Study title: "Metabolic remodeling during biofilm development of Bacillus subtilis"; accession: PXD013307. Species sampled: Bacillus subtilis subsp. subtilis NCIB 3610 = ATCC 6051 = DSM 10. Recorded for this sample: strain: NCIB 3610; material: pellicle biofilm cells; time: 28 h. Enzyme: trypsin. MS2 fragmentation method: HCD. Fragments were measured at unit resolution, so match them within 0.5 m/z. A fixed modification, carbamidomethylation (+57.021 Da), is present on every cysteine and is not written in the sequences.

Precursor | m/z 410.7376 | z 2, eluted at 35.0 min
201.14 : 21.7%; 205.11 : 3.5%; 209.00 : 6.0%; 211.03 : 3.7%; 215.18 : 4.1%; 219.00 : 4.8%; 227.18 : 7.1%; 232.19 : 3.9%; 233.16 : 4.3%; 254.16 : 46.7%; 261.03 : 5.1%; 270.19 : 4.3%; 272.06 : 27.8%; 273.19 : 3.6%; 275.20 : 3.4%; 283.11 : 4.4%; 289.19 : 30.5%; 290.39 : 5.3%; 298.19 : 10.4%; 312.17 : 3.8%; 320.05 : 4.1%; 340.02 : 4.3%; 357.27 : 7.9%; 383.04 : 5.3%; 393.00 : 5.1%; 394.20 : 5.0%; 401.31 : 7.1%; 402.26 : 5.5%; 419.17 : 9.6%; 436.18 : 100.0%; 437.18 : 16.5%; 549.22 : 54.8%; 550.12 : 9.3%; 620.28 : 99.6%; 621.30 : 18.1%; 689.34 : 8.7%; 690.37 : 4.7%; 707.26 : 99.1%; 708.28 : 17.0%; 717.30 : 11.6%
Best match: LSALFGGR - 0.99
Modifications: none
Molecular formula: C37H61N11O10
Intensity explained: 81%
Bond coverage: 6 of 7
Protein match: Polyketide synthase PksJ (pksJ, P40806)
Measured neutral mass: 819.461 Da
Interpreted peaks: 201.14 (b2) | 232.19 (y2) | 254.16 (b3-H2O) | 272.06 (b3) | 275.20 (y5^2+) | 289.19 (y3) | 419.17 (y4-NH3) | 436.18 (y4) | 437.18 (y4 isotope) | 549.22 (y5) | 550.12 (y5 isotope) | 620.28 (y6) | 621.30 (y6 isotope) | 689.34 (y7-H2O) | 707.26 (y7) | 708.28 (y7 isotope)